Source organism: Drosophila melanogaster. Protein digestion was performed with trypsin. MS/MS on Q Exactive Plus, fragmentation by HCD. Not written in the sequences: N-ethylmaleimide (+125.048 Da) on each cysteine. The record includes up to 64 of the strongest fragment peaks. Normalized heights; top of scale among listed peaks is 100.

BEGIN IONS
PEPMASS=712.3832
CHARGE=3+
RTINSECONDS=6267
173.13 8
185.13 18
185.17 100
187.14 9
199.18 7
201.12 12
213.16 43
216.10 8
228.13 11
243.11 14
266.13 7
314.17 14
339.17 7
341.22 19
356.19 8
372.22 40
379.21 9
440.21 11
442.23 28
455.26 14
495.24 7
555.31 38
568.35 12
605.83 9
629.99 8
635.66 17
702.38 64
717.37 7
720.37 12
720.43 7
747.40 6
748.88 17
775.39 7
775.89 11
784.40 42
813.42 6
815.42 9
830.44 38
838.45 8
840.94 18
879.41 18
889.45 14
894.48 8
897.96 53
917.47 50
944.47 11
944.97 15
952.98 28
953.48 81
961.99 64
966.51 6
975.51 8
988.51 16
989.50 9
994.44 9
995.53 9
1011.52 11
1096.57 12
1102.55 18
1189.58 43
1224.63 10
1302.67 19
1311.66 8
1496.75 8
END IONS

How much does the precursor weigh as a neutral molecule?
Taking the proton mass 1.00728 off the m/z and then multiplying by 3 gives 2134.128 Da.

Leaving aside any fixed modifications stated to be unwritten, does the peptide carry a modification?
Yes. Modification list: a heavy SILAC label on R19.

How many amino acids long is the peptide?
A total of 19 residues.

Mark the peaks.
| m/z | ion |
|---|---|
| 185.13 | y1 +R[Label:13C(6)15N(4)] |
| 314.17 | y2 +E |
| 442.23 | y3 +Q |
| 555.31 | y4 +L |
| 702.38 | y5 +F |
| 830.44 | y6 +Q |
| 917.47 | y7 +S |
| 988.51 | y8 +A |
| 1102.55 | y9 +N |
| 1189.58 | y10 +S |
| 1302.67 | y11 +L |
| 720.37 | y12++ +H |
| 1496.75 | y13 +G |
| 748.88 | y13++ |
| 784.40 | y14++ +A |
| 840.94 | y15++ +I |
| 897.96 | y16++ +N |
| 961.99 | y17++ +Q |
| 1011.52 | y18++ +V |
| 213.16 | b2 +LV |
| 341.22 | b3 +Q |
| 455.26 | b4 +N |
| 568.35 | b5 +I |
| 813.42 | y6-NH3 |
| 775.39 | y14-H2O++ |
| 775.89 | y14-NH3++ |
| 889.45 | y16-NH3++ |
| 952.98 | y17-H2O++ |
| 953.48 | y17-NH3++ |
| 838.45 | b16-H2O++ |
| 185.17 | a2 |
| 173.13 | int LS-CO |
| 201.12 | int LS |
| 216.10 | int SQ |
| 228.13 | int VQ |
| 243.11 | int QN |
| 266.13 | int AGH |
| 356.19 | int QNI |
| 379.21 | int IAGH |

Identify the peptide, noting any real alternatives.
LVQNIAGHLSNASQFLQER[Label:13C(6)15N(4)]
Estimated probability: 0.99

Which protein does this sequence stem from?
Catalase (Cat, P17336), residues 460 to 478.

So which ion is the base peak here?
The identity of the m/z 185.17 peak is a2: the first 2 residues (LV), charge 1+, minus CO.

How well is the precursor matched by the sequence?
The theoretical value, m/z 712.3792, yields a relative error of +5.6 ppm.

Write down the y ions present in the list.
y1, y2, y3, y4, y5, y6, y7, y8, y9, y10, y11, y12, y13, y14, y15, y16, y17 and y18.